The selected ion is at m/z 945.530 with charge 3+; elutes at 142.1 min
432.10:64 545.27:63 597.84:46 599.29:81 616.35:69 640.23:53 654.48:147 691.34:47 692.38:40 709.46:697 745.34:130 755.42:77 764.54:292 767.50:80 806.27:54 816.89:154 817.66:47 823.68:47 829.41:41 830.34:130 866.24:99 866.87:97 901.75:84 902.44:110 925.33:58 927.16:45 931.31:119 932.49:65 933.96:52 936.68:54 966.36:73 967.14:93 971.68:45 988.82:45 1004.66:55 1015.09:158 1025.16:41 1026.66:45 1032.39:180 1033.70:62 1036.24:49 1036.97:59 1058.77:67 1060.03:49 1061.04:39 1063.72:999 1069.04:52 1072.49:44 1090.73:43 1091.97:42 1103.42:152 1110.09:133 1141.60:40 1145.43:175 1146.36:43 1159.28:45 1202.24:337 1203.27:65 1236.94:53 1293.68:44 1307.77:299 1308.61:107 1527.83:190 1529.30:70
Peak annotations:
432.10: y4
545.27: y5
616.35: y6
745.34: y7
931.31: y8
1032.39: y9
1103.42: y10
1527.83: y14
764.54: y14++
966.36: y18++
1015.09: y19++
1063.72: y20++
709.46: b4
806.27: b5
597.84: b9++
1307.77: b10
654.48: b10++
767.50: b12++
816.89: b13++
866.24: b14++
902.44: b15++
1110.09: b18++
1145.43: b19++
1202.24: b20++
599.29: y6-NH3
691.34: b4-H2O
932.49: y8 isotope
1308.61: b10 isotope
Peptide call: [TMT6plex]-IHTQPPPPPIPEVVATWEAISLGR (confidence 0.99)
Modified residues: a TMT 6/10/11-plex tag on the N-terminus | Calculated mass: 2833.5693 Da | Matched intensity: 72% | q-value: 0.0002 | Source protein: Acyl-coenzyme A synthetase ACSM5, mitochondrial (Acsm5, Q8BGA8) | Residues: 22-45 | Precursor neutral mass: 2833.568 Da | Stretches of unproven order: I1-Q4, P11-E12, S21-R24

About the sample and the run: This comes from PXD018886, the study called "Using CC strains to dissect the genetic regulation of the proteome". Sample from Mus musculus. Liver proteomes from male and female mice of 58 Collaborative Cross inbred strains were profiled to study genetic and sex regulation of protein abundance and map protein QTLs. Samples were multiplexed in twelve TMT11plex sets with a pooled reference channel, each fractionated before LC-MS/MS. The sample: material: liver; strain: Collaborative Cross inbred strains (mixed); mixed: 10 Collaborative Cross mice of both sexes plus pooled reference channel. Protein cleavage by trypsin. Peptides were fragmented with CID and the spectra were recorded on Orbitrap Fusion Lumos. Fragment masses are of low resolution, good to about 0.5 m/z.